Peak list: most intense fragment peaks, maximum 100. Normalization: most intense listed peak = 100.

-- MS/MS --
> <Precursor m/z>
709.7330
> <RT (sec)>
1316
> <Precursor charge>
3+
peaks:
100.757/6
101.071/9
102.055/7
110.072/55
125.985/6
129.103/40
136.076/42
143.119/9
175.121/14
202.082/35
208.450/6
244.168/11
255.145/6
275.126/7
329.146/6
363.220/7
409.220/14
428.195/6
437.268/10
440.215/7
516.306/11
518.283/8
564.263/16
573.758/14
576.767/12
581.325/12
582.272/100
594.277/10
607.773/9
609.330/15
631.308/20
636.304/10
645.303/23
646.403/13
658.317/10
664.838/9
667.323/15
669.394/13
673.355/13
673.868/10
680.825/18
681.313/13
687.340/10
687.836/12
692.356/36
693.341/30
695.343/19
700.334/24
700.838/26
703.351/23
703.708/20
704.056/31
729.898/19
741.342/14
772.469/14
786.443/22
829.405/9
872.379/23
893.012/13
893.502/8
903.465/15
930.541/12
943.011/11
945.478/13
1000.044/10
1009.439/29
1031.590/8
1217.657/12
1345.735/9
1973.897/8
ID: KDVNVLIQGETGTGKEVLAR (confident, 99%)
Bonds covered: 11 of 19
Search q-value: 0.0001
Source protein: Stage 0 sporulation protein A homolog (SAMN02745219_01164, A0A1M6EA75)
Annotated peaks:
101.07  immonium Q
102.06  immonium E
175.12  y1+
329.15  internal DVN
437.27  y8++
440.22  b4-NH3+
516.31  y10++
609.33  y12++
664.84  y13-NH3++
669.39  b6+
673.36  y13++
704.06  p-NH3+++
729.90  y14++
772.47  y7+
786.44  y15++
893.01  y17++
893.50  b8-NH3+
930.54  y9+
1000.04  y19++
1031.59  y10+
1217.66  y12+

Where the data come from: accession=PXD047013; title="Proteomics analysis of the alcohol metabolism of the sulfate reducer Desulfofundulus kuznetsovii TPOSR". The analysed material came from Desulfofundulus sp. TPOSR. Conditions of this sample: strain: TPOSR (DSM 110707); genome: GCF_011393055.1; material: cells; treatment: lactate (20 mM) as electron donor; time: mid-exponential phase. Protein cleavage by trypsin. These are HCD spectra acquired on Orbitrap Exploris 480.